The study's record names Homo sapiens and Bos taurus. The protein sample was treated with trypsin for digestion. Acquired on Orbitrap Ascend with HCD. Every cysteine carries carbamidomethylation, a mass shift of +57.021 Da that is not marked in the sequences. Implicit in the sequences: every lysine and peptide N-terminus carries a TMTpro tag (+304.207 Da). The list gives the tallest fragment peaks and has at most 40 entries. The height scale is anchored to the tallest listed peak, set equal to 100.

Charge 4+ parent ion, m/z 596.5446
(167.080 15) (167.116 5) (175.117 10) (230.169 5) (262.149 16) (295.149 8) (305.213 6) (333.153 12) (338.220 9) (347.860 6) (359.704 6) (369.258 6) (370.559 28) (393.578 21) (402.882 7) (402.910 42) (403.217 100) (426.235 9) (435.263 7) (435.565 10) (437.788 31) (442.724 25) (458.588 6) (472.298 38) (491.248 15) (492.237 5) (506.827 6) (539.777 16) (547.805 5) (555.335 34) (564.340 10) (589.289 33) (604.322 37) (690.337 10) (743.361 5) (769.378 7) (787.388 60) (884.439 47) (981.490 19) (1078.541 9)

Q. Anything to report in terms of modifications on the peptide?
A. Yes, this peptide carries phosphorylation on S3 and phosphorylation on S5.

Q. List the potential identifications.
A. KHS[+79.9663]PS[+79.9663]PPPPTPTESR [0.99]

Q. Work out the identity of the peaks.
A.
y1 175.117
y2 262.149
y5++ 295.149
cleaved tag 305.213
b3+++ 347.860
b1++ 369.258
b2++ 437.788
y8++ 442.724
b3-H3PO4++ 472.298
y9++ 491.248
y4 492.237
y10++ 539.777
y5 589.289
b5-H3PO4++ 604.322
y6 690.337
y7-H2O 769.378
y7 787.388
y8 884.439
y9 981.490
y10 1078.541

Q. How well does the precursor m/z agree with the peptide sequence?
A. m/z calculated: 596.5481. Resulting error: -5.8 ppm.

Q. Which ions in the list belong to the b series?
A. b1, b2 and b3.

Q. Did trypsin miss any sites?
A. 1 skipped, after K1.

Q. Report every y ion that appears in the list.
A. y1, y2, y4, y5, y6, y7, y8, y9 and y10.